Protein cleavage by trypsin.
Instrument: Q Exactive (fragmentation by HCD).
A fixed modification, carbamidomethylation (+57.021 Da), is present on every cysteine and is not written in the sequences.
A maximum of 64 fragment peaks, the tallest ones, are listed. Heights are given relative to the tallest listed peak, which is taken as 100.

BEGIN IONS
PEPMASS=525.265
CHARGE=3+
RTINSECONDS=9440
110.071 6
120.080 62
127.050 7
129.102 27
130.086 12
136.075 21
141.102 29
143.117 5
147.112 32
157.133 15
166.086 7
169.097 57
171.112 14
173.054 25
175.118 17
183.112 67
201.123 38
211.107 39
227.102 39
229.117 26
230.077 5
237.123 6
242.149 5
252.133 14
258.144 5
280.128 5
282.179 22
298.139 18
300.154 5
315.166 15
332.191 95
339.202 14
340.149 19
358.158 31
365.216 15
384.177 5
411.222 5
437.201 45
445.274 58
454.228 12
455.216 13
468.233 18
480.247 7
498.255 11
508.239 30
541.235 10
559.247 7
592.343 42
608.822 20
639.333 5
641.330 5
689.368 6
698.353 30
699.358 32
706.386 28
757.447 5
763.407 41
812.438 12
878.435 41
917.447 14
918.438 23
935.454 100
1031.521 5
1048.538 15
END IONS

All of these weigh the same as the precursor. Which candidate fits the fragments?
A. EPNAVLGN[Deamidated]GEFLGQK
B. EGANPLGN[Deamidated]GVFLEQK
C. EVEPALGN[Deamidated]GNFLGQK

EVEPALGN[Deamidated]GNFLGQK (C).

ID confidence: confident, 99%
Fragment matches:
imm. F	120.080
y1-H2O	129.102
y1-NH3	130.086
PA-CO internal	141.102
LG-CO internal	143.117
y1	147.112
PA internal	169.097
LG internal	171.112
GN[Deamidated] internal	173.054
a2	201.123
b2-H2O	211.107
EP internal	227.102
b2	229.117
GN[Deamidated]G internal	230.077
ALG internal	242.149
y2-NH3	258.144
EPA-H2O internal	280.128
PAL internal	282.179
EPA internal	298.139
y3-NH3	315.166
y3	332.191
PALG internal	339.202
b3-H2O	340.149
b3	358.158
EPAL internal	411.222
b4-H2O	437.201
y4	445.274
PALGN[Deamidated] internal	454.228
b4	455.216
y9++	468.233
b5-H2O	508.239
y5	592.343
y12++	608.822
b6	639.333
y6	706.386
y7	763.407
y8	878.435
y9	935.454
y10-NH3	1031.521
y10	1048.538